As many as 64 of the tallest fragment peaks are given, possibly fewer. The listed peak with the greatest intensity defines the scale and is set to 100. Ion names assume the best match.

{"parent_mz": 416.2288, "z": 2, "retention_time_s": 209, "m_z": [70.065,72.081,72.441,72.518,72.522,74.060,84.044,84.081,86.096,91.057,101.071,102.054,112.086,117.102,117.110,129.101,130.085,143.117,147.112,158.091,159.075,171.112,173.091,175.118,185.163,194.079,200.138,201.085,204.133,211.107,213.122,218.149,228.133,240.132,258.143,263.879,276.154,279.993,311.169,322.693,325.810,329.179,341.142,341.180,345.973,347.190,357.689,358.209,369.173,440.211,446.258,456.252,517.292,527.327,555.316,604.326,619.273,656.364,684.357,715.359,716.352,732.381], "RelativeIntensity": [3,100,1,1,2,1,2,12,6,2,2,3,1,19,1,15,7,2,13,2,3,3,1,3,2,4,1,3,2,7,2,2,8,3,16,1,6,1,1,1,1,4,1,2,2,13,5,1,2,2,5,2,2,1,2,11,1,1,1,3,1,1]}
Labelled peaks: imm V (72.081), y2-H2O (258.143), y1-H2O (129.101), y3 (347.190), y1 (147.112), imm K-NH3 (84.081), y6 (604.326), b2 (228.133), b2-NH3 (211.107), y1-NH3 (130.085), y2 (276.154), y7-H2O^2 (357.689), y4 (446.258), y3-H2O (329.179), y7-NH3 (715.359), imm E (102.054), int(AV) (171.112), int(SA) (159.075), int(AE) (201.085), b4-NH3 (369.173), imm E-H2O (84.044), y5 (517.292), int(AV-CO) (143.117), imm Q (101.071), a2 (200.138), y7 (732.381), int(AE-CO) (173.091)
Best candidate: VQSAVAEK
Probability correct: 0.99
Not ruled out: none close
Elemental formula: C35H62N10O13 | Precursor error: -8.1 ppm | Share of listed intensity explained: 75% | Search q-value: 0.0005 | Protein match: Small ribosomal subunit protein bS20 (rpsT, A0A0K2GK23) | Location: 36-43 | Measured neutral mass: 830.443 Da

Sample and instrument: Taxonomy: Nitrospira moscoviensis. Recorded for this sample: run type: fraction series; strain: M-1; genome: NZ_CP011801.1; material: cells; medium: NOB mineral salts medium with nitrite; setting: membrane bioreactor, steady state; extract: soluble protein fraction, high pH reversed-phase fractionated; fraction: high pH fraction 1. Proteolysis was carried out with trypsin. Instrument: Q Exactive.